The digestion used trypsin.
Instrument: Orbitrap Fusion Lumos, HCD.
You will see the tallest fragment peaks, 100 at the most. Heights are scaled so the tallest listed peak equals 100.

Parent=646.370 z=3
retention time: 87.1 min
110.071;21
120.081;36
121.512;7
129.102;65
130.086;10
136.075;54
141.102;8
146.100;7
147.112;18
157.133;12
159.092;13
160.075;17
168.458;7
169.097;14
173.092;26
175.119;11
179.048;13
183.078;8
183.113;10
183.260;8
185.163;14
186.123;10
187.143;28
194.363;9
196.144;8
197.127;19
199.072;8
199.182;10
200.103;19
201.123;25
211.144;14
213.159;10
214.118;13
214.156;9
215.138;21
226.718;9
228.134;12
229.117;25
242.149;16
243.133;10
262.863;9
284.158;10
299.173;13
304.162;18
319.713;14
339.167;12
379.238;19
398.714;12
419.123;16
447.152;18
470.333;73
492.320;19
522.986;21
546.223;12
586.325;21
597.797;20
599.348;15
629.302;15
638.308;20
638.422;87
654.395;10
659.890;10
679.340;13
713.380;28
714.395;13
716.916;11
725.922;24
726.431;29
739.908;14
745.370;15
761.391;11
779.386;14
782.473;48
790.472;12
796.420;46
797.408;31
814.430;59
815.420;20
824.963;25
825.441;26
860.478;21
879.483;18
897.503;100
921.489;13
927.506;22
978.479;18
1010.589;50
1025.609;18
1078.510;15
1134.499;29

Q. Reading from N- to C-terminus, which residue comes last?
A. Lysine, i.e. K.

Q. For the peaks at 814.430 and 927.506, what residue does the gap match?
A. Subtraction gives 113.076, which matches the residue mass of leucine or isoleucine (L/I) (113.084).

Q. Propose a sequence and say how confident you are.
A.
1. DLKLENTLLDGSPAPLLK (almost certain)

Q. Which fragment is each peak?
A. 897.503 is y9, 638.422 is y6, 470.333 is y4, 129.102 is y1-H2O, 814.430 is b7, 1010.589 is y10, 782.473 is y8, 796.420 is b7-H2O, 797.408 is b7-NH3, 187.143 is y3(2+), 713.380 is b6, 201.123 is a2, 229.117 is b2, 927.506 is b8, 492.320 is PAPLL internal, 879.483 is y9-H2O, 147.112 is y1, 599.348 is b5, 319.713 is y6(2+), 398.714 is b7-H2O(2+), 130.086 is y1-NH3

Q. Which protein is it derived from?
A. Serine/threonine-protein kinase SRK2G (SRK2G, P43292), residues 123 to 140 (not unique: other genes encoding it, 6).